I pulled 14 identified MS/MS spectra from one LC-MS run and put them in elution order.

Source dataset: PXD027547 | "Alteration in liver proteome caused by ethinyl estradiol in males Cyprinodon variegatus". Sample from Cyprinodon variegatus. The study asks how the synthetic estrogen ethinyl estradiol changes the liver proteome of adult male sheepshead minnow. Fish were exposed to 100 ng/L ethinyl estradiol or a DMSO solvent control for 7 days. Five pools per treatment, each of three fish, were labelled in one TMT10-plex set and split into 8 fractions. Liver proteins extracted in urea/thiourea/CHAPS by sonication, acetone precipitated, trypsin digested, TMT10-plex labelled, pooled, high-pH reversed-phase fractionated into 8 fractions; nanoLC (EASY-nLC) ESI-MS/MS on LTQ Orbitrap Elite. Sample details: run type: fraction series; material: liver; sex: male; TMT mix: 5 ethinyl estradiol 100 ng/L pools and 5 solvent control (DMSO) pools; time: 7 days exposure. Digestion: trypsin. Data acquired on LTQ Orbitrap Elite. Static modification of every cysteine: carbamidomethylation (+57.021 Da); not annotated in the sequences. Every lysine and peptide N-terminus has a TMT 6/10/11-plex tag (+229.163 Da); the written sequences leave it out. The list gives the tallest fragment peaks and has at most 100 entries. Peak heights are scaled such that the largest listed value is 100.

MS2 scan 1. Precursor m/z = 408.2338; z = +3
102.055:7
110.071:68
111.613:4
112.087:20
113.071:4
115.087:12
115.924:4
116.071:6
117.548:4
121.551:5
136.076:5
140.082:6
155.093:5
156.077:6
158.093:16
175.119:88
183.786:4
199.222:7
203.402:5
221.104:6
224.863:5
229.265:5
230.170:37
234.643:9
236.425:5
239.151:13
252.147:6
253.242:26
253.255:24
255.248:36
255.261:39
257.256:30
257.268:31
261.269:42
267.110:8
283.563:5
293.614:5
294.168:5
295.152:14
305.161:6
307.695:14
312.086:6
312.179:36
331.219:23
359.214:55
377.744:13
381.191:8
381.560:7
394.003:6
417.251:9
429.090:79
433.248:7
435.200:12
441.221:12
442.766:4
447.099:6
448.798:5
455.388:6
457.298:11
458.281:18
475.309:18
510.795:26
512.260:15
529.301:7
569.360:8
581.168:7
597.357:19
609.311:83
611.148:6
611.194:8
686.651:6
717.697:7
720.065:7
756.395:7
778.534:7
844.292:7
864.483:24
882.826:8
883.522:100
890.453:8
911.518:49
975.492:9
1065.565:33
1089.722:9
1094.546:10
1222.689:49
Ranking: {"EVRPAEHR": "99%"}
Calculated monoisotopic mass: 1221.6781 Da
Intensity explained: 51%
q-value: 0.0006
Fragment ions:
- 883.522: a6
- 175.119: y1
- 609.311: y5
- 110.071: imm. H
- 359.214: b1
- 911.518: b6
- 1222.689: p
- 230.170: cleaved tag
- 312.179: y2
- 864.483: y7
- 331.219: a1
- 112.087: imm. R-NH3
- 597.357: b3-NH3
- 458.281: b2
- 158.093: y1-NH3
- 512.260: y4
- 307.695: b3 2+
- 295.152: y2-NH3
- 441.221: y3
- 435.200: int PAEH
- 102.055: imm. E
- 305.161: y5 2+
- 294.168: y2-H2O

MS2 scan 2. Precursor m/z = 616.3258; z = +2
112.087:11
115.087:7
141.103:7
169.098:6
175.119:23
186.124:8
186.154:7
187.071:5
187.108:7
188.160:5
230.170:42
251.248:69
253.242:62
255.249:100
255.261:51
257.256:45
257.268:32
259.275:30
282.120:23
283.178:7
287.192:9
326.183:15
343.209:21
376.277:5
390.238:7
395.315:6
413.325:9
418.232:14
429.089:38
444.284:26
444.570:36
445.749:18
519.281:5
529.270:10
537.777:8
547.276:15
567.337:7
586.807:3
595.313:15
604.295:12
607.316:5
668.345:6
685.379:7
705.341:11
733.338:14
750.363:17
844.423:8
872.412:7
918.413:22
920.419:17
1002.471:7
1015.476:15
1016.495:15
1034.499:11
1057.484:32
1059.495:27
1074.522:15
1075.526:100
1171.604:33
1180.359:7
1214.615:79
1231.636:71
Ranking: {"GMEGERPAR": "90%"}
Calculated monoisotopic mass: 1230.6342 Da
Intensity explained: 23%
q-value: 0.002
Fragment ions:
- 1231.636: p
- 230.170: cleaved tag
- 175.119: y1
- 343.209: y3
- 547.276: b3
- 326.183: y3-NH3
- 418.232: b2
- 733.338: b5
- 604.295: b4
- 112.087: imm. R-NH3
- 705.341: a5
- 529.270: b8 2+
- 287.192: b1
- 390.238: a2
- 872.412: b6-NH3
- 685.379: y6
- 668.345: y6-NH3
- 607.316: p-H2O 2+
- 519.281: a3

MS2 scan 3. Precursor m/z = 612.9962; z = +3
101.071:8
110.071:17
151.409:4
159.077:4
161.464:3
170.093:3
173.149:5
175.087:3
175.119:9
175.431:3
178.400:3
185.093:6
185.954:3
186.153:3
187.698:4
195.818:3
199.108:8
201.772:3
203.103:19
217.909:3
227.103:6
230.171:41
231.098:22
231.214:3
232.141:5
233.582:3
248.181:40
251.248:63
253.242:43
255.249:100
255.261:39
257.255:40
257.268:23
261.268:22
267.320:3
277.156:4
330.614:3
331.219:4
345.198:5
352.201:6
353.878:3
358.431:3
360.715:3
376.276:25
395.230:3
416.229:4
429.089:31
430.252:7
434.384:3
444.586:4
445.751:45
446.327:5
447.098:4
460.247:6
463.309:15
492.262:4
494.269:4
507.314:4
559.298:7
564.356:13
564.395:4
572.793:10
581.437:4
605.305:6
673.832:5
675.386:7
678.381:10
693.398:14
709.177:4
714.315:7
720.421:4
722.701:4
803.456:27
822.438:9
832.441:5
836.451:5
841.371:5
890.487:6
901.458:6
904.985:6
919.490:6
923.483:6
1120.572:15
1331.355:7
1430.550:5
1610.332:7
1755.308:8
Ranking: {"RTESQSPEETSK": "90%"}
Calculated monoisotopic mass: 1835.9631 Da
Intensity explained: 17%
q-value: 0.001
Fragment ions:
- 230.171: cleaved tag
- 376.276: y1
- 463.309: y2
- 693.398: y4
- 564.356: y3
- 572.793: b8 2+
- 822.438: y5
- 101.071: imm. Q
- 675.386: y4-H2O
- 919.490: y6
- 901.458: b6-NH3
- 460.247: y6 2+
- 352.201: b4 2+
- 416.229: b5 2+

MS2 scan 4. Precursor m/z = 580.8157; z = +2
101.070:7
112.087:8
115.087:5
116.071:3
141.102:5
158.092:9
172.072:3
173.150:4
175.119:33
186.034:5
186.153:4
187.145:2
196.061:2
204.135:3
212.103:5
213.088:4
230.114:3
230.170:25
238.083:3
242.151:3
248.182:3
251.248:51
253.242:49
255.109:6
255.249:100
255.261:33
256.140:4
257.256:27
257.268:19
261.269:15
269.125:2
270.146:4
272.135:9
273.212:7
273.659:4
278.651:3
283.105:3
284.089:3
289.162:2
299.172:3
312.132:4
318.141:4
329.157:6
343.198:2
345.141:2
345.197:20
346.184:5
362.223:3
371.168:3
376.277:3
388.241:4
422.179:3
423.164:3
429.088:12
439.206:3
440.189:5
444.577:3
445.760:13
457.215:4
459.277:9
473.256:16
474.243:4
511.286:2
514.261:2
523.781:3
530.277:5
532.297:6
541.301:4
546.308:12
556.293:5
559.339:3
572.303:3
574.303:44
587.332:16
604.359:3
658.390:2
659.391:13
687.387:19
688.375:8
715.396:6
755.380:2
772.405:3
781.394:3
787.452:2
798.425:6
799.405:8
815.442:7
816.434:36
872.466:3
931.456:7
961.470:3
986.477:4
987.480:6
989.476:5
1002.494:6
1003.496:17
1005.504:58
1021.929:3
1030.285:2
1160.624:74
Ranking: {"DQTLQGNR": "99%"}
Calculated monoisotopic mass: 1159.6148 Da
Intensity explained: 40%
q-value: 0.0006
Fragment ions:
- 1160.624: p
- 574.303: b3
- 816.434: y7
- 175.119: y1
- 230.170: cleaved tag
- 345.197: b1
- 687.387: b4
- 473.256: b2
- 587.332: y5
- 659.391: a4
- 546.308: a3
- 158.092: y1-NH3
- 272.135: y2-NH3
- 112.087: imm. R-NH3
- 799.405: y7-NH3
- 688.375: y6
- 101.070: imm. Q
- 815.442: b5
- 798.425: b5-NH3
- 329.157: y3-NH3
- 556.293: b3-H2O
- 346.184: y3
- 474.243: y4
- 457.215: y4-NH3
- 572.303: p-NH3 2+
- 872.466: b6
- 299.172: int LQG
- 787.452: a5
- 289.162: y2
- 343.198: int QTL

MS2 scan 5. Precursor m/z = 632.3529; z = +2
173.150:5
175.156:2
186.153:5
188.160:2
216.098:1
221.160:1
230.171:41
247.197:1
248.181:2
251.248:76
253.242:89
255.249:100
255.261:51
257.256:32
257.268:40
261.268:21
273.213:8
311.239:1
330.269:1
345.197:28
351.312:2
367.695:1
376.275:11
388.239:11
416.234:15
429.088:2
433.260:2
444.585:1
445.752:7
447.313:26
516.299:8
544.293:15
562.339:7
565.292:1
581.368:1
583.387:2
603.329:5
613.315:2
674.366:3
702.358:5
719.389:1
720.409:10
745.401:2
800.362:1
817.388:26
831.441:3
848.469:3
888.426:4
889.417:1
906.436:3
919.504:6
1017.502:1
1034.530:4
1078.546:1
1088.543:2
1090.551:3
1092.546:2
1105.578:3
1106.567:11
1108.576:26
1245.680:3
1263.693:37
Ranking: {"DAQSADAK": "99%"}
Calculated monoisotopic mass: 1262.6872 Da
Intensity explained: 33%
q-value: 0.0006
Fragment ions:
- 230.171: cleaved tag
- 1263.693: p
- 345.197: b1
- 447.313: y2
- 817.388: b6
- 544.293: b3
- 416.234: b2
- 376.275: y1
- 388.239: a2
- 720.409: y5
- 516.299: a3
- 562.339: y3
- 919.504: y7
- 702.358: b5
- 888.426: b7
- 674.366: a5
- 848.469: y6
- 831.441: y6-NH3
- 613.315: b4-H2O
- 800.362: b6-NH3

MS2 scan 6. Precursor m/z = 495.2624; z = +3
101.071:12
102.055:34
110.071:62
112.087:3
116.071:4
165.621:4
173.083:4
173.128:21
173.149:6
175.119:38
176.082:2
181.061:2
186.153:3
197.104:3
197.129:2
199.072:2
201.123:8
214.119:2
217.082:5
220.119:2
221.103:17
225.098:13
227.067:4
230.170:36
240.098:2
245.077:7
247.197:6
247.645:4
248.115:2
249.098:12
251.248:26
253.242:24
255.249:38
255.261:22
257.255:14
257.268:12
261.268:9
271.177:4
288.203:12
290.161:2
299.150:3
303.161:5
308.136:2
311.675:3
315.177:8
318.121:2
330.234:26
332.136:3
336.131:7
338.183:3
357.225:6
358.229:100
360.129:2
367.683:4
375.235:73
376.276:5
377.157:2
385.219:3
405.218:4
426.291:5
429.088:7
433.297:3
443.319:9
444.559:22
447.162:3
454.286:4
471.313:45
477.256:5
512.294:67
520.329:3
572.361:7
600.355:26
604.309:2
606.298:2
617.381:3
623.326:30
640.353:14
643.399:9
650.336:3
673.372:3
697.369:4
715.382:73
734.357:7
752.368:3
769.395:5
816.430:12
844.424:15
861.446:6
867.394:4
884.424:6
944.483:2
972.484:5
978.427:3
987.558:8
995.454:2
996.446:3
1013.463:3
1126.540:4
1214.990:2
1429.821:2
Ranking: {"QLEDEQHSLR": "99%"}
Calculated monoisotopic mass: 1482.7630 Da
Intensity explained: 69%
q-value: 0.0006
Fragment ions:
- 358.229: b1
- 715.382: b4
- 375.235: y3
- 512.294: y4
- 110.071: imm. H
- 471.313: b2
- 175.119: y1
- 230.170: cleaved tag
- 102.055: imm. E
- 623.326: y5-NH3
- 330.234: a1
- 600.355: b3
- 173.128: int SL-CO
- 844.424: b5
- 640.353: y5
- 225.098: int HS
- 816.430: a5
- 288.203: y2
- 101.071: imm. Q
- 443.319: a2
- 201.123: int SL
- 245.077: int ED
- 572.361: a3
- 884.424: y7
- 357.225: y3-H2O
- 217.082: int ED-CO
- 972.484: b6
- 769.395: y6
- 697.369: b4-H2O
- 1126.540: y9
- 867.394: y7-NH3
- 271.177: y2-NH3
- 247.645: y4-H2O 2+
- 454.286: b2-NH3
- 227.067: int ED-H2O
- 311.675: y5-H2O 2+
- 996.446: y8-NH3
- 338.183: int HSL
- 112.087: imm. R-NH3
- 752.368: y6-NH3
- 1013.463: y8
- 197.104: int HS-CO
- 944.483: a6
- 995.454: y8-H2O

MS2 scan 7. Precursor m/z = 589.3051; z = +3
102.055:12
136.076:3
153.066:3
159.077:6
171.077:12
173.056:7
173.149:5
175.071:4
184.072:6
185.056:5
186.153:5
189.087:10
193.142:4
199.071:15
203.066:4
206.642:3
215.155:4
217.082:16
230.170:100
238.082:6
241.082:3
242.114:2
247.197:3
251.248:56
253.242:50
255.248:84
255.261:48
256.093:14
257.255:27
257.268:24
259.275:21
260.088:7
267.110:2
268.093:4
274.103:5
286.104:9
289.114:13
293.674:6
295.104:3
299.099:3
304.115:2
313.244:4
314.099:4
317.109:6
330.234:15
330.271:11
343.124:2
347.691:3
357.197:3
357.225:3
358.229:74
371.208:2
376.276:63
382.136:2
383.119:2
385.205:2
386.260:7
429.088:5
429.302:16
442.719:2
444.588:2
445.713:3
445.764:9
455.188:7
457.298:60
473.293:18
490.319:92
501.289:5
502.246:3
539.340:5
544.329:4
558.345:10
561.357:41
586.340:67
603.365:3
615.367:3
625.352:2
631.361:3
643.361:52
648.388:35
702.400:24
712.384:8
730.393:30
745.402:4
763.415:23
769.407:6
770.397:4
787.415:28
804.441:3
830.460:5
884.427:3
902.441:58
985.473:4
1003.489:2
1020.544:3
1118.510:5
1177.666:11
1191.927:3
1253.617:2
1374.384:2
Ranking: {"QVEGSGDTDSANK": "99%"}
Calculated monoisotopic mass: 1764.8896 Da
Intensity explained: 65%
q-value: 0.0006
Fragment ions:
- 230.170: cleaved tag
- 490.319: y2
- 358.229: b1
- 586.340: b3
- 376.276: y1
- 457.298: b2
- 902.441: b7
- 643.361: b4
- 561.357: y3
- 648.388: y4
- 730.393: b5
- 787.415: b6
- 702.400: a5
- 763.415: y5
- 473.293: y2-NH3
- 429.302: a2
- 217.082: int DT
- 199.071: int DT-H2O
- 330.234: a1
- 256.093: int EGS-H2O
- 102.055: imm. E
- 189.087: int DT-CO
- 558.345: a3
- 286.104: int TDS-H2O
- 712.384: b5-H2O
- 260.088: int SGD
- 173.056: int GD
- 769.407: b6-H2O
- 317.109: int GSGD
- 159.077: int SA
- 274.103: int EGS
- 1118.510: b9
- 185.056: int DS-H2O
- 203.066: int DS
- 175.071: int DS-CO
- 985.473: b8-H2O
- 544.329: y3-NH3
- 745.402: y5-H2O
- 884.427: b7-H2O
- 631.361: y4-NH3
- 615.367: a4
- 304.115: int TDS
- 625.352: b4-H2O
- 1003.489: b8

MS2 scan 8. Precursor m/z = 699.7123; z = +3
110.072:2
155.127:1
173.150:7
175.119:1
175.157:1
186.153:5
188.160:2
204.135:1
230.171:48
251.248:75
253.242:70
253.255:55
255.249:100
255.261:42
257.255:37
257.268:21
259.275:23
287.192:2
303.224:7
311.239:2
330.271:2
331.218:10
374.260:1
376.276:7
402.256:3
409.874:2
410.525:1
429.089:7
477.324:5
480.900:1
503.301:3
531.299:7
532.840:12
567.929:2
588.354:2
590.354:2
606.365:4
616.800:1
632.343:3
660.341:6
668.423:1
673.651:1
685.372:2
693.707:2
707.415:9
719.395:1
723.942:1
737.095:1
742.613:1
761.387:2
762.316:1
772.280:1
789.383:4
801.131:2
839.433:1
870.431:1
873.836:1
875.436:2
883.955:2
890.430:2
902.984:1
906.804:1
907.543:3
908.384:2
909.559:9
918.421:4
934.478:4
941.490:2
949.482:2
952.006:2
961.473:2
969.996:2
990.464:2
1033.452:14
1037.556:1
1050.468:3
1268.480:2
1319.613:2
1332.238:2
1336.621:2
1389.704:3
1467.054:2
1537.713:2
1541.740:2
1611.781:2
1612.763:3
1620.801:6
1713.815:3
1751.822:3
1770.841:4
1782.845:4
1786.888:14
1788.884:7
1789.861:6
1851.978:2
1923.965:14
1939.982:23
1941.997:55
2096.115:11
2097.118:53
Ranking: {"TAEEEEDKTETK": "90%"}
Calculated monoisotopic mass: 2096.1093 Da
Intensity explained: 24%
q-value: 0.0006
Fragment ions:
- 2097.118: p
- 230.171: cleaved tag
- 1033.452: b7
- 532.840: y5 2+
- 331.218: b1
- 707.415: y4
- 531.299: b3
- 376.276: y1
- 303.224: a1
- 1620.801: b10
- 660.341: b4
- 477.324: y2
- 606.365: y3
- 789.383: b5
- 918.421: b6
- 402.256: b2
- 503.301: a3
- 632.343: a4
- 883.955: y11 2+
- 588.354: y3-H2O
- 693.707: p-H2O 3+
- 761.387: a5
- 590.354: y6 2+
- 875.436: y11-NH3 2+
- 890.430: a6
- 839.433: y10-H2O 2+
- 374.260: a2
- 719.395: y8 2+

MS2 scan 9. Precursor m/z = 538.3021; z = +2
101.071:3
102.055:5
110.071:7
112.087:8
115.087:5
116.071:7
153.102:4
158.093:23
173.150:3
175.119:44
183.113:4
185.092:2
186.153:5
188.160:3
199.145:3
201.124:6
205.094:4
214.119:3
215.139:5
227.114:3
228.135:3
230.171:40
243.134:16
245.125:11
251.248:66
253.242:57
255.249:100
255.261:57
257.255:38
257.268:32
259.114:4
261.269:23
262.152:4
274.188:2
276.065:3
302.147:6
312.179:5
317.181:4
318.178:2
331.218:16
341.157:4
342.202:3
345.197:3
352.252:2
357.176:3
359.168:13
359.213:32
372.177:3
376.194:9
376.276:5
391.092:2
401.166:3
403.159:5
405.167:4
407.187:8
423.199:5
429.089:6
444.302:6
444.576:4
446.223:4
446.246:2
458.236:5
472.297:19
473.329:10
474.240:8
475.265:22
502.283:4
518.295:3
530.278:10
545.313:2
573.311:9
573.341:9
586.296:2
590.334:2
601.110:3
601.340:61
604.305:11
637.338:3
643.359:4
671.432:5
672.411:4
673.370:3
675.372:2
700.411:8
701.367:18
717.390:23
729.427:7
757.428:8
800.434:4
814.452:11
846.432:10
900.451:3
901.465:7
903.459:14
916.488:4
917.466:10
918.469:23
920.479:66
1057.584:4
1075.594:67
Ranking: {"EIEVGGSR": "99%"}
Calculated monoisotopic mass: 1074.5872 Da
Intensity explained: 38%
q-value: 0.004
Fragment ions:
- 1075.594: p
- 601.340: b3
- 175.119: y1
- 230.171: cleaved tag
- 359.213: b1
- 717.390: y7
- 158.093: y1-NH3
- 475.265: y5
- 472.297: b2
- 331.218: a1
- 359.168: y4-NH3
- 814.452: b6
- 245.125: y2-NH3
- 604.305: y6
- 376.194: y4
- 573.341: a3
- 757.428: b5
- 700.411: b4
- 112.087: imm. R-NH3
- 444.302: a2
- 302.147: y3-NH3
- 102.055: imm. E
- 458.236: y5-NH3
- 262.152: y2
- 672.411: a4
- 214.119: int VGG
- 342.202: int IEV
- 586.296: y6-H2O

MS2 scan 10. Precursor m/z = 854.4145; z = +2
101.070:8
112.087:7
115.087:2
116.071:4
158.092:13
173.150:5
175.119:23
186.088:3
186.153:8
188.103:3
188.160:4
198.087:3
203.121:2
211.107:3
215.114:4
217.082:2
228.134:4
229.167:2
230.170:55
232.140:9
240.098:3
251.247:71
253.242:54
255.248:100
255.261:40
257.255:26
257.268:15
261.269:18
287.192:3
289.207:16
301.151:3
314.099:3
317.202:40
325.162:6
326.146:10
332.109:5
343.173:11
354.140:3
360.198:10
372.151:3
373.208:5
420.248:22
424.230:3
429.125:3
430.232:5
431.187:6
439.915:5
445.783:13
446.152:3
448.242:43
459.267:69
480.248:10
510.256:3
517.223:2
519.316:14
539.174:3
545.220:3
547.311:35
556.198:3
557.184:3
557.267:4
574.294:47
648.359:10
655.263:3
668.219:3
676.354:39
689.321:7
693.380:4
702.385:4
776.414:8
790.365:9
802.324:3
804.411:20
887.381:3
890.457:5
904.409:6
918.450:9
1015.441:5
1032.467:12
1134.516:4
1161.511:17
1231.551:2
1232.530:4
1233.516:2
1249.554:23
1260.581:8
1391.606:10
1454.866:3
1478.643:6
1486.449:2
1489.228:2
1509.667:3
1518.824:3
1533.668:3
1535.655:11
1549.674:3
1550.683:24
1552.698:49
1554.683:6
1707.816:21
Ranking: {"SMVEQNTDDVQGR": "99%"}
Calculated monoisotopic mass: 1706.8097 Da
Intensity explained: 53%
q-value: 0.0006
Fragment ions:
- 459.267: y4
- 230.170: cleaved tag
- 574.294: y5
- 448.242: b2
- 317.202: b1
- 676.354: b4
- 547.311: b3
- 175.119: y1
- 1249.554: b9
- 420.248: a2
- 1707.816: p
- 804.411: b5
- 1161.511: y10
- 289.207: a1
- 519.316: a3
- 158.092: y1-NH3
- 1032.467: y9
- 343.173: y3-NH3
- 648.359: a4
- 360.198: y3
- 232.140: y2
- 918.450: b6
- 790.365: y7
- 1260.581: y11
- 776.414: a5
- 101.070: imm. Q
- 689.321: y6
- 112.087: imm. R-NH3
- 904.409: y8
- 1015.441: y9-NH3
- 332.109: int TDD
- 890.457: a6
- 430.232: b2-H2O
- 228.134: int VQ
- 215.114: y2-NH3
- 1232.530: b9-NH3
- 557.267: y5-NH3
- 887.381: y8-NH3
- 354.140: int EQN-H2O
- 314.099: int TDD-H2O
- 446.152: int NTDD
- 372.151: int EQN
- 186.088: int QG
- 1231.551: b9-H2O
- 217.082: int TD

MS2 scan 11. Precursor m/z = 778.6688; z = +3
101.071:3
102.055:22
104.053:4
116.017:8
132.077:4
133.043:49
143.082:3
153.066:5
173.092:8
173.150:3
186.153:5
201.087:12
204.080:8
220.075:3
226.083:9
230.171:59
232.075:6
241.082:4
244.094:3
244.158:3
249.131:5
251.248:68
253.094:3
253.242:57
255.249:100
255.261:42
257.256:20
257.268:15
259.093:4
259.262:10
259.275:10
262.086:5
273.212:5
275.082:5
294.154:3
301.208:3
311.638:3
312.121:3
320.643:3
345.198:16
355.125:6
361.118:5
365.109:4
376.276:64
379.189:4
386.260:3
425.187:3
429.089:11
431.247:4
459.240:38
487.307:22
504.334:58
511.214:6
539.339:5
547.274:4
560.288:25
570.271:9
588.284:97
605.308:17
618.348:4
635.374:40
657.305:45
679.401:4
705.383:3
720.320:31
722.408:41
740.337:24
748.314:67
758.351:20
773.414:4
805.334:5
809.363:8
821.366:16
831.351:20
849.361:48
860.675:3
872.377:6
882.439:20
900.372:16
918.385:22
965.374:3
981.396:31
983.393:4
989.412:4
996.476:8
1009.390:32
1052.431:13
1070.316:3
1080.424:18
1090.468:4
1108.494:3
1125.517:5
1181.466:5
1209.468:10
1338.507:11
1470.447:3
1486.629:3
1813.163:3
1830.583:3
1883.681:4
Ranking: {"DNECTCAEENCSMQK": "99%"}
Calculated monoisotopic mass: 2332.9798 Da
Intensity explained: 60%
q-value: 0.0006
Fragment ions:
- 588.284: b3
- 748.314: b4
- 376.276: y1
- 230.171: cleaved tag
- 504.334: y2
- 133.043: imm. C(cam)
- 849.361: b5
- 722.408: y4
- 635.374: y3
- 459.240: b2
- 1009.390: b6
- 981.396: a6
- 720.320: a4
- 560.288: a3
- 487.307: y2-NH3
- 102.055: imm. E
- 831.351: b5-H2O
- 882.439: y5
- 1080.424: b7
- 345.198: b1
- 821.366: a5
- 1052.431: a7
- 201.087: int AE
- 1338.507: b9
- 1209.468: b8
- 570.271: b3-H2O
- 226.083: int NE-H2O
- 996.476: y6
- 173.092: int AE-CO
- 204.080: int CA-CO
- 232.075: int CA
- 275.082: int NC
- 361.118: int CAE
- 262.086: int CT
- 1125.517: y7
- 241.082: int EE-H2O
- 431.247: a2
- 259.093: int EE
- 104.053: imm. M
- 618.348: y3-NH3
- 244.158: y2-NH3 2+
- 1108.494: y7-NH3
- 101.071: imm. Q
- 705.383: y4-NH3
- 244.094: int NE

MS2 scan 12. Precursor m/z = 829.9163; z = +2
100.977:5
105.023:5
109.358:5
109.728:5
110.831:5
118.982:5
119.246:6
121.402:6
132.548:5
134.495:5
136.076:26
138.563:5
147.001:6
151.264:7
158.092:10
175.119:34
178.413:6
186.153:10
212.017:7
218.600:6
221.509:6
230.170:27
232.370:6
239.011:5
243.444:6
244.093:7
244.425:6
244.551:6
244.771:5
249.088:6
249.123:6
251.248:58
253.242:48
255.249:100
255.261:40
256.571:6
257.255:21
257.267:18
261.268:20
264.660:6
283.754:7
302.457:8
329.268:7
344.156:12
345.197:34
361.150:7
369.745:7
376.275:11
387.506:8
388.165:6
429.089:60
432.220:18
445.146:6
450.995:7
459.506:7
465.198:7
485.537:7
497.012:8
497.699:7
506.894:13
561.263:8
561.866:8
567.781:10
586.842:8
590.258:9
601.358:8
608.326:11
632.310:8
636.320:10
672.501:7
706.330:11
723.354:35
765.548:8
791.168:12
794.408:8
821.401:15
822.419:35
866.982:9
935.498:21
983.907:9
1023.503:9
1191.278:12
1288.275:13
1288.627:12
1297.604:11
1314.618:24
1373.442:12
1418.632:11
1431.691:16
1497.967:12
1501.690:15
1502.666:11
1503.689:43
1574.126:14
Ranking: {"DQYSVIYEAGER": "99%"}
Calculated monoisotopic mass: 1657.8151 Da
Intensity explained: 25%
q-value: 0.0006
Fragment ions:
- 822.419: b5
- 723.354: b4
- 345.197: b1
- 175.119: y1
- 230.170: cleaved tag
- 136.076: imm. Y
- 935.498: b6
- 432.220: y4
- 821.401: p-NH3 2+
- 344.156: y3-NH3
- 608.326: a3
- 706.330: b4-NH3
- 1297.604: y11-NH3
- 636.320: b3
- 158.092: y1-NH3
- 1023.503: y9
- 561.263: y5

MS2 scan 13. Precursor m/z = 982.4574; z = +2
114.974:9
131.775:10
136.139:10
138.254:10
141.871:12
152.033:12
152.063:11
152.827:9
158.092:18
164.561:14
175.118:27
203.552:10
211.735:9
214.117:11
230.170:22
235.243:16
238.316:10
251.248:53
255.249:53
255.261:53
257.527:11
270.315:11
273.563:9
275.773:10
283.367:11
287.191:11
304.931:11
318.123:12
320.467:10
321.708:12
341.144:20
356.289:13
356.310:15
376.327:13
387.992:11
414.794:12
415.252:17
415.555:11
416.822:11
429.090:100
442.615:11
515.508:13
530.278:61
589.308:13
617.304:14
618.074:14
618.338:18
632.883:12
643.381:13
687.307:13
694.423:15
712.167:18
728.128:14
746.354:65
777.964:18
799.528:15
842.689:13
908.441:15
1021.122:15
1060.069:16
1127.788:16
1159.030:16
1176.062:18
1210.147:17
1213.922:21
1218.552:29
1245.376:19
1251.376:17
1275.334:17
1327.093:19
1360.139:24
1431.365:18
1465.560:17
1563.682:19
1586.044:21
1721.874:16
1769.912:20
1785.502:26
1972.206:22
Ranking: {"GGADSEPENMEGILCR": "90%"}
Calculated monoisotopic mass: 1962.8978 Da
Intensity explained: 20%
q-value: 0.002
Fragment ions:
- 746.354: b6
- 530.278: b4
- 1218.552: y10
- 175.118: y1
- 230.170: cleaved tag
- 158.092: y1-NH3
- 618.338: y5
- 415.252: b3
- 617.304: b5
- 318.123: y2-NH3
- 287.191: b1

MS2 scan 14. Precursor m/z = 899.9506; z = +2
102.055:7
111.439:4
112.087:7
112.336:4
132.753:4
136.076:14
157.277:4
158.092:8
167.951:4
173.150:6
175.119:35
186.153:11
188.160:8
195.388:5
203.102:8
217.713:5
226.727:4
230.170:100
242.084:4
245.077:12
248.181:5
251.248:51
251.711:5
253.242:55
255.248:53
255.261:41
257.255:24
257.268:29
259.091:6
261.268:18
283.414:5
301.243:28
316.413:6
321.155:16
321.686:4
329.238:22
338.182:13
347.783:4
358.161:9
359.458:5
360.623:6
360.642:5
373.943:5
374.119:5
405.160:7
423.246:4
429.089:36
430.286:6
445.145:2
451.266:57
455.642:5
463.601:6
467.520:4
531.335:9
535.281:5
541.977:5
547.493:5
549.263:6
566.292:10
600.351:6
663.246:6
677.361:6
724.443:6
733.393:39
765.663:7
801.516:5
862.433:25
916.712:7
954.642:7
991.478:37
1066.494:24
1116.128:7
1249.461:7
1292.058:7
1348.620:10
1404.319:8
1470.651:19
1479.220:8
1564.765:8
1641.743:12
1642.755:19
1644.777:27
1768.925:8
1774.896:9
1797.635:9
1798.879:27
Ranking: {"VTTSDEELEDLYR": "99%"}
Calculated monoisotopic mass: 1797.8835 Da
Intensity explained: 46%
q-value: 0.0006
Fragment ions:
- 230.170: cleaved tag
- 451.266: y3
- 733.393: b5
- 991.478: b7
- 175.119: y1
- 301.243: a1
- 1798.879: p
- 862.433: b6
- 1066.494: y8
- 329.238: b1
- 1470.651: y12
- 321.155: y2-NH3
- 136.076: imm. Y
- 338.182: y2
- 566.292: y4
- 1348.620: b10
- 531.335: b3
- 358.161: int LED
- 158.092: y1-NH3
- 112.087: imm. R-NH3
- 102.055: imm. E
- 405.160: int TTSD
- 430.286: b2
- 549.263: y4-NH3
- 600.351: b4-H2O
- 374.119: int DEE